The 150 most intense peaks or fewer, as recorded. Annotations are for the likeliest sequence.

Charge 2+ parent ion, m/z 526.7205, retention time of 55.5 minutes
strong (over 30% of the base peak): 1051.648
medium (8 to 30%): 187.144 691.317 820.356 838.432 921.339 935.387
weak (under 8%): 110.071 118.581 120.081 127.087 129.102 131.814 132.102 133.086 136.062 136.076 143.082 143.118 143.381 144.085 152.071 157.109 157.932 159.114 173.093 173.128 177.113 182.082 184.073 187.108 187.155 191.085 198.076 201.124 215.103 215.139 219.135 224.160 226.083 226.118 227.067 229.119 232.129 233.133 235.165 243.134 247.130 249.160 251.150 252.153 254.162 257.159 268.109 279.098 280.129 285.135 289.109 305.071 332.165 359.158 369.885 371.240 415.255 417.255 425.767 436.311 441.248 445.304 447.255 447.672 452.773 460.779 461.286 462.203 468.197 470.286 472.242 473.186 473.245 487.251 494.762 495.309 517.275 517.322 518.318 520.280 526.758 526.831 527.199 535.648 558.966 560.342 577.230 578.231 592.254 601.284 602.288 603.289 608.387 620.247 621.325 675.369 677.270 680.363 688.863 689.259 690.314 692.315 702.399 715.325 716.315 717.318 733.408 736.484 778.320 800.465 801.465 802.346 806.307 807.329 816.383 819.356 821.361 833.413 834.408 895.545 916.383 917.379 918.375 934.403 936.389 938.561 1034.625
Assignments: y1 132.102 | y2 247.130 | b2 285.135 | b5 620.247 | b6 677.270 | b7 806.307 | b8 921.339 | y2-H2O 229.119 | a5 592.254 | a7 778.320 | H immonium 110.071 | F immonium 120.081 | Y immonium 136.076
Top hit: FHDGYGEDL (prob. 90%)
Mods: none
Formula: C47H61N11O17
Calculated mass: 1051.4247 Da
Share of listed intensity explained: 10%
Protein: RNA polymerase-associated protein RTF1 homolog (RTF1, Q92541)
Position in protein: 178-186
Protein's organism: Homo sapiens
Residues whose order the peaks leave open: F1-H2, D3-Y5
Probably mixed in: SMKDDLENV (2+), giving y2 232.129 | b4 462.203 | b5 577.230 | b6 690.314 | b7 819.356

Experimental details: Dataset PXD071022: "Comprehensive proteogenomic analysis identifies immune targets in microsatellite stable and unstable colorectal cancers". organism=Homo sapiens. The peptides were measured without protease digestion. The mass spectrometer was Orbitrap Ascend.